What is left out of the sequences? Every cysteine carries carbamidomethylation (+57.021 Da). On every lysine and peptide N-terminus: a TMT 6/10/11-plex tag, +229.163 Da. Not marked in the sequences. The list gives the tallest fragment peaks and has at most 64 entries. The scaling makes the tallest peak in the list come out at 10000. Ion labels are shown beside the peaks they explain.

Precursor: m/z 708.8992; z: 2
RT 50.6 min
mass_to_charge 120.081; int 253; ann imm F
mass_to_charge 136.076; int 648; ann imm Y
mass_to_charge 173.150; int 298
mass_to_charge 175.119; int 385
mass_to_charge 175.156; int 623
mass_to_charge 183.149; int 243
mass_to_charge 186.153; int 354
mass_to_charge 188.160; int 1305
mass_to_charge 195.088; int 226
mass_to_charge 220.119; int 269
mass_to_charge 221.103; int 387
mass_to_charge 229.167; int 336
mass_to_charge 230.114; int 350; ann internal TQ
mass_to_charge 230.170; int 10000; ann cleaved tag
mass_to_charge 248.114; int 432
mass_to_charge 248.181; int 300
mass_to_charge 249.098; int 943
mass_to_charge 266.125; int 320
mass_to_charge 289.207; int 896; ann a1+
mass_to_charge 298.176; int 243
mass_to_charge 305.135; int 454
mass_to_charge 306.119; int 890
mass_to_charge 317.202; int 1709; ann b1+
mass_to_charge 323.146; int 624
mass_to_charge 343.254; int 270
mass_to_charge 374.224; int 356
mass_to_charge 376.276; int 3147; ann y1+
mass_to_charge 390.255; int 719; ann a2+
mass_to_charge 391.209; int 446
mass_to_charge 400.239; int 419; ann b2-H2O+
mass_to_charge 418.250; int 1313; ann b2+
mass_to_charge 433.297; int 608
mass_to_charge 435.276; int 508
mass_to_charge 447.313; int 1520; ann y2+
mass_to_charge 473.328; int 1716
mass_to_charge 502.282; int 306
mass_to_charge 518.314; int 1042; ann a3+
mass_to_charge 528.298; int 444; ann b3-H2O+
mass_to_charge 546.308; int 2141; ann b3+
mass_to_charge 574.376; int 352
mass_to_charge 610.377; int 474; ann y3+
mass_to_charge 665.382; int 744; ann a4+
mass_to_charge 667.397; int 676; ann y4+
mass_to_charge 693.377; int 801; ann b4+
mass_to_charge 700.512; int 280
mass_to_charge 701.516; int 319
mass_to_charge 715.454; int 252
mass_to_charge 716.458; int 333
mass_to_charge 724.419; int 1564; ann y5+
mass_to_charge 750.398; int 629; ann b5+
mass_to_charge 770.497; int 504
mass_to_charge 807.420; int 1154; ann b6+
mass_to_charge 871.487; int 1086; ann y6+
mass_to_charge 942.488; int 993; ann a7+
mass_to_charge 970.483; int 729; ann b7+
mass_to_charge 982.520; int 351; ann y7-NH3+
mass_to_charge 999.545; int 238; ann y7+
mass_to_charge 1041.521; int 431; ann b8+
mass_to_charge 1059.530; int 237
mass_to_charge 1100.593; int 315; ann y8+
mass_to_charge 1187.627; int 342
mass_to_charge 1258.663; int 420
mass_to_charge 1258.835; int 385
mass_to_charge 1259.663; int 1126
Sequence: STQFGGYAK (0.99)
Formula: C59[13C]8H103N13[15N]2O18 | Calculated monoisotopic mass: 1415.7815 Da | Mass error: +1.7 ppm | Explained intensity: 67% | Bond coverage: 8 of 8 | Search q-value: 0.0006 | Protein match: Heme-binding protein 1 (Hebp1, Q9R257) | Position in protein: 132-140 | Measured neutral mass: 1415.784 Da | Order not shown by the fragments: none

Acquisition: The analysed material came from Mus musculus. Experimental condition: material: liver. The proteins were cleaved with trypsin. Run on Q Exactive HF.